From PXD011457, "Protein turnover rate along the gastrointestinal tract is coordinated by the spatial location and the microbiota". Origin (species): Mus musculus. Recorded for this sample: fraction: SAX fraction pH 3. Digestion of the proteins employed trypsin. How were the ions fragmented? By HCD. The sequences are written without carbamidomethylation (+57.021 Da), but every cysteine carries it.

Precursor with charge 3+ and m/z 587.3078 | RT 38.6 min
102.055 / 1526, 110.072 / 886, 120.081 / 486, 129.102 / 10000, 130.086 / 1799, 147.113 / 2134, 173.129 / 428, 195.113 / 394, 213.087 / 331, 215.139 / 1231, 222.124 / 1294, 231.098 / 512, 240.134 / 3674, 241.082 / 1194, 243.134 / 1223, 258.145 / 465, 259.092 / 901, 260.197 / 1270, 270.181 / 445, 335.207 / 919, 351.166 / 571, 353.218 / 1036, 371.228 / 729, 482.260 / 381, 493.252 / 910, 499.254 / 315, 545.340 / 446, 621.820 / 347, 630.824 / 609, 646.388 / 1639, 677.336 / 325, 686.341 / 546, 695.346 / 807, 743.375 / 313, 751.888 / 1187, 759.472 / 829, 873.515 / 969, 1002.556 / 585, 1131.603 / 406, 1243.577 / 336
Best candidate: EKLEEEENLTRELK (99%)
Mass error: +0.9 ppm; Protein match: Leucine zipper protein 1 (Luzp1, Q8R4U7); Organism: Mus musculus
Ion assignments:
102.055 / 1526 = a1, 110.072 / 886 = ?, 120.081 / 486 = ?, 129.102 / 10000 = y1-H2O, 130.086 / 1799 = y1-NH3, 147.113 / 2134 = y1, 173.129 / 428 = ?, 195.113 / 394 = ?, 213.087 / 331 = ?, 215.139 / 1231 = internal LT, 222.124 / 1294 = ?, 231.098 / 512 = internal EE-CO, 240.134 / 3674 = b2-H2O, 241.082 / 1194 = internal EE-H2O, 243.134 / 1223 = internal LE, 258.145 / 465 = b2, 259.092 / 901 = internal EE, 260.197 / 1270 = y2, 270.181 / 445 = ?, 335.207 / 919 = ?, 351.166 / 571 = ?, 353.218 / 1036 = b3-H2O, 371.228 / 729 = b3, 482.260 / 381 = b4-H2O, 493.252 / 910 = ?, 499.254 / 315 = ?, 545.340 / 446 = y4, 621.820 / 347 = y10-H2O^2+, 630.824 / 609 = y10^2+, 646.388 / 1639 = y5, 677.336 / 325 = b11-H2O^2+, 686.341 / 546 = b11^2+, 695.346 / 807 = y11^2+, 743.375 / 313 = y12-NH3^2+, 751.888 / 1187 = y12^2+, 759.472 / 829 = y6, 873.515 / 969 = y7, 1002.556 / 585 = y8, 1131.603 / 406 = y9, 1243.577 / 336 = ?